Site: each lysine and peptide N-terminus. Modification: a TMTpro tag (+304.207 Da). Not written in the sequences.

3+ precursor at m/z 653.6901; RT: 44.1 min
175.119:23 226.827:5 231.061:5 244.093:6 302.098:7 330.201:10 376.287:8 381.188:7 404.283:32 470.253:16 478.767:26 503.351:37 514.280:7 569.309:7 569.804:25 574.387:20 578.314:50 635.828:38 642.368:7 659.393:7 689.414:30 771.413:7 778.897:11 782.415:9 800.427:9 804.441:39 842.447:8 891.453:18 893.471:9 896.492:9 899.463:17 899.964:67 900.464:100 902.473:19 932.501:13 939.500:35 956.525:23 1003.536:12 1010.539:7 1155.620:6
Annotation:
y1	175.12
y5	659.39
y5^2	330.20
y8	956.53
y8^2	478.77
y9^2	514.28
y10	1155.62
y10^2	578.31
y11^2	635.83
b1	404.28
b2	503.35
b3	574.39
b4	689.41
b5	804.44
b6	932.50
b7	1003.54
y5-17	642.37
y6-17	771.41
y7-17	842.45
y8-17	939.50
y8-17^2	470.25
y9-17	1010.54
y10-18^2	569.31
y10-17^2	569.80
a1	376.29
internal-DD	231.06
internal-DQ	244.09
internal-ADD	302.10
Proposed sequence: VVADDQAPAEQSLRR
Certainty: 99%
Next best: none
Modified residues: only the fixed ones | Molecular formula: C76[13C]7H140N24[15N]2O28 | Theoretical neutral mass: 1958.0506 Da | Matched intensity: 65% | Bonds covered: 9 of 14 | Neutral mass: 1958.048 Da

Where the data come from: The sample was digested using trypsin. The instrument used was Orbitrap Fusion Lumos.